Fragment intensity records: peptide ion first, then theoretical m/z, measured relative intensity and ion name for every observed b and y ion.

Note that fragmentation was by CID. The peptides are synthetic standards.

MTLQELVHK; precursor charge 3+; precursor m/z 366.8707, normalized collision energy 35
142.59 1 y2++
147.11 1 y1
192.12 1 y3++
233.10 4 b2
248.67 3 y4++
284.17 1 y2
313.19 1 y5++
377.22 2 y6++
383.24 4 y3
433.76 24 y7++
474.24 1 b4
476.75 1 b8++
484.28 100 y8++
496.32 2 y4
603.28 2 b5
625.37 2 y5
716.36 1 b6
753.43 2 y6
815.43 1 b7
866.51 1 y7

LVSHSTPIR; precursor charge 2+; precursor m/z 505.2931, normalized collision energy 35
175.12 5 y1
213.16 5 b2
287.17 1 y5++
288.20 1 y2
300.19 2 b3
313.17 1 b6++
355.70 22 y6++
361.70 1 b7++
385.26 9 y3
399.22 100 y7++
418.24 1 b8++
437.25 7 b4
448.75 14 y8++
486.30 17 y4
524.28 5 b5
573.34 41 y5
625.33 4 b6
710.39 10 y6
722.38 1 b7
797.43 37 y7
835.47 7 b8
896.49 1 y8

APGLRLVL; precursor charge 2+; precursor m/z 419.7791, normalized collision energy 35
132.10 4 y1
169.10 6 b2
226.12 1 b3
231.17 3 y2
248.16 1 b5++
304.70 2 b6++
307.22 2 y5++
335.73 3 y6++
339.20 4 b4
344.25 1 y3
354.23 48 b7++
384.26 100 y7++
495.30 2 b5
500.36 5 y4
608.39 5 b6
613.44 2 y5
670.46 30 y6
707.46 17 b7
767.51 2 y7

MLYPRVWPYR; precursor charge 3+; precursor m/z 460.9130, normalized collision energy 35
175.12 1 y1
218.12 4 y3++
245.13 22 b2
311.16 1 y4++
331.18 1 b5++
338.18 1 y2
360.70 1 y5++
380.71 1 b6++
408.20 7 b3
435.24 7 y3
438.75 2 y6++
473.75 2 b7++
487.27 37 y7++
505.25 1 b4
522.28 1 b8++
603.81 1 b9++
621.31 1 y4
625.35 100 y9++
661.35 1 b5
720.38 1 y5
760.42 1 b6
946.50 1 b7
1136.60 1 y8

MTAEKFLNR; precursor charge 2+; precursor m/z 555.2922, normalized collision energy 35
175.12 12 y1
233.10 25 b2
275.16 1 y4++
281.14 1 b5++
289.16 10 y2
304.13 5 b3
339.21 11 y5++
402.25 30 y3
403.73 6 y6++
411.21 1 b7++
433.18 23 b4
439.25 78 y7++
468.24 3 b8++
489.77 60 y8++
549.31 100 y4
561.27 1 b5
677.41 68 y5
708.34 14 b6
806.45 38 y6
821.42 7 b7
877.49 49 y7
935.47 6 b8
978.54 15 y8

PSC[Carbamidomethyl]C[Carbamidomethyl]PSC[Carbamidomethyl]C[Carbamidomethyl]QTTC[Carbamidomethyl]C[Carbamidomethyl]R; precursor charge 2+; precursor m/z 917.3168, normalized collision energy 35
335.15 6 y2
493.19 11 y7++
495.18 7 y3
505.15 19 b4
573.20 1 y8++
596.23 18 y4
616.72 10 y9++
665.24 17 y10++
689.24 2 b6
697.28 21 y5
745.26 12 y11++
825.27 31 y12++
825.33 31 y6
849.27 4 b7
868.79 14 y13++
985.36 28 y7
1009.30 4 b8
1137.36 3 b9
1145.40 16 y8
1232.43 15 y9
1329.48 100 y10
1489.51 20 y11
1499.48 6 b12

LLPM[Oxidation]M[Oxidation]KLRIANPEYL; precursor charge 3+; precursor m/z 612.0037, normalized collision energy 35
227.18 1 b2
295.17 12 y2
430.24 1 b7++
471.26 1 b4
488.27 1 y8++
508.29 1 b8++
521.26 7 y4
564.84 1 b9++
600.35 3 b10++
635.30 1 y5
657.38 19 b11++
682.37 1 y11++
706.34 1 y6
746.39 1 b6
770.42 100 b13++
804.42 7 y13++
851.95 71 b14++
860.96 1 y14++
1128.66 1 b9
1199.70 1 b10

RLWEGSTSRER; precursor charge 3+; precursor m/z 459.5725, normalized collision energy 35
175.12 17 y1
230.63 1 y3++
270.19 5 b2
274.15 3 y4++
293.16 2 b4++
304.16 5 y2
321.67 2 b5++
324.67 2 y5++
365.19 1 b6++
368.19 3 y6++
396.70 100 y7++
415.71 1 b7++
456.27 1 b3
460.26 1 y3
537.28 7 b9++
547.29 3 y4
554.26 13 y9++
585.31 34 b4
601.80 26 b10++
610.80 42 y10++
642.34 10 b5
648.34 1 y5
729.37 5 b6
735.37 1 y6
792.40 1 y7
830.42 1 b7
917.45 1 b8
921.44 1 y8
1073.55 1 b9
1107.52 1 y9
1220.60 1 y10

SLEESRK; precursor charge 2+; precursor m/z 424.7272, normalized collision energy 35
147.11 10 y1
201.12 39 b2
260.15 4 y4++
303.21 8 y2
324.67 32 y5++
330.17 11 b3
381.21 27 y6++
390.25 22 y3
459.21 5 b4
519.29 43 y4
546.24 4 b5
648.33 100 y5
702.34 15 b6
761.42 1 y6

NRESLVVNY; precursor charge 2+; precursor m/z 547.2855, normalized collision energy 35
182.08 11 y1
244.12 1 b4++
271.15 2 b2
296.12 54 y2
350.19 2 b6++
395.19 50 y3
399.73 14 b7++
400.19 14 b3
456.75 60 b8++
487.23 2 b4
490.26 1 y8++
494.26 14 y4
600.31 19 b5
607.34 2 y5
694.38 1 y6
699.38 87 b6
798.45 100 b7
823.42 2 y7
912.49 26 b8
979.52 1 y8

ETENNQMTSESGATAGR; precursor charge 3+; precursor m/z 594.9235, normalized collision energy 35
175.12 3 y1
202.62 3 y4++
231.10 5 b2
232.14 21 y2
238.13 4 y5++
266.65 3 y6++
303.18 37 y3
310.16 22 y7++
360.14 4 b3
404.23 76 y4
418.20 16 y9++
468.72 25 y10++
475.26 51 y5
532.28 100 y6
534.24 29 y11++
588.23 8 b5
598.27 1 y12++
619.32 85 y7
655.29 15 y13++
712.32 21 y14++
716.28 19 b6
748.36 10 y8
776.84 15 y15++
835.39 10 y9
847.33 13 b7
936.44 3 y10
948.37 10 b8
1035.40 2 b9
1067.48 1 y11
1164.45 4 b10
1251.48 2 b11
1309.58 1 y13

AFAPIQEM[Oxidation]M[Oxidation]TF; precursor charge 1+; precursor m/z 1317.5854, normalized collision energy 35
387.20 1 b4
414.17 1 y3
500.29 1 b5
561.20 4 y4
628.35 3 b6
690.25 3 y5
757.39 9 b7
818.31 14 y6
904.42 8 b8
931.39 1 y7
1028.44 100 y8
1051.46 11 b9
1099.48 41 y9
1152.51 21 b10
1246.55 1 y10

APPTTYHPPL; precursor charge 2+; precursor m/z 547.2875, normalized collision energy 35
169.10 11 b2
229.15 5 y2
266.15 1 b3
326.21 33 y3
364.19 1 y6++
367.20 3 b4
433.21 1 b8++
463.24 49 y8++
463.27 49 y4
468.25 6 b5
481.74 5 b9++
511.77 63 y9++
626.33 7 y5
631.31 4 b6
727.38 5 y6
768.37 24 b7
828.43 5 y7
865.42 1 b8
925.48 100 y8
962.47 1 b9
1022.53 1 y9

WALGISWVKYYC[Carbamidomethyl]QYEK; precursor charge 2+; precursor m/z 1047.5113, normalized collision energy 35
371.21 3 b3
428.23 12 b4
439.22 13 y3
521.30 1 b9++
541.31 12 b5
567.28 9 y4
591.27 2 y8++
628.35 4 b6
684.36 2 b11++
727.31 34 y5
733.84 7 y10++
764.38 2 b12++
777.36 20 y11++
814.42 8 b7
828.41 1 b13++
833.90 12 y12++
862.41 55 y13++
890.37 41 y6
909.94 10 b14++
913.49 27 b8
918.95 100 y14++
954.47 18 y15++
974.46 4 b15++
1053.43 25 y7
1181.53 78 y8
1204.65 19 b10
1280.60 39 y9
1367.71 20 b11
1466.68 35 y10
1527.75 8 b12
1553.71 76 y11
1655.80 9 b13
1666.79 6 y12
1723.81 3 y13
1818.87 10 b14
1836.90 5 y14
1947.91 2 b15